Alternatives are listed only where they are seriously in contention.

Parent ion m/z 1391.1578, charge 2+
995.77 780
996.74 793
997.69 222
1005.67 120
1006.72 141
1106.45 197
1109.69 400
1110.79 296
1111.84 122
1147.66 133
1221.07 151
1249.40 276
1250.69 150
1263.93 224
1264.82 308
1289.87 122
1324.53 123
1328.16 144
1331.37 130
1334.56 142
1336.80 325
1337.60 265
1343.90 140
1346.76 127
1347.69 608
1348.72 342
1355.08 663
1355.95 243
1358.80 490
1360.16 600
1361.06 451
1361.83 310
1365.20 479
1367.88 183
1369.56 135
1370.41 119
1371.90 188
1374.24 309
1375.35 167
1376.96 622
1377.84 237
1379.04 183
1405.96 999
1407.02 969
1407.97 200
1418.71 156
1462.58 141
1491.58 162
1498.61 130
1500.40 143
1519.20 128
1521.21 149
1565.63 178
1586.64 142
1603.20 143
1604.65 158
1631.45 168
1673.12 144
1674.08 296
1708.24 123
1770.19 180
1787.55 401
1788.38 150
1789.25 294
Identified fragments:
m/z 995.77: y9
m/z 1005.67: b9
m/z 1109.69: y10
m/z 1110.79: y10+i
m/z 1263.93: b11
m/z 1358.80: b12-H2O
m/z 1376.96: b12
m/z 1377.84: b12+i
m/z 1405.96: y13
m/z 1407.02: y13+i
m/z 1673.12: b15
ID: VLEEQYGGEEELPQANPGFNNTAFK
Conf.: tentative
Observed mass: 2780.301 Da

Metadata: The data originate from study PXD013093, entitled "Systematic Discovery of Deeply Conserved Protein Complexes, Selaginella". Species of origin: Selaginella moellendorffii. Conditions of this sample: run type: fraction series; material: green tissue; extract: native protein extract, size exclusion chromatography; fraction: SEC fraction 20. Cleaved with trypsin. The mass spectrometer was Orbitrap Fusion Lumos. Fragment tolerance: 0.5 m/z.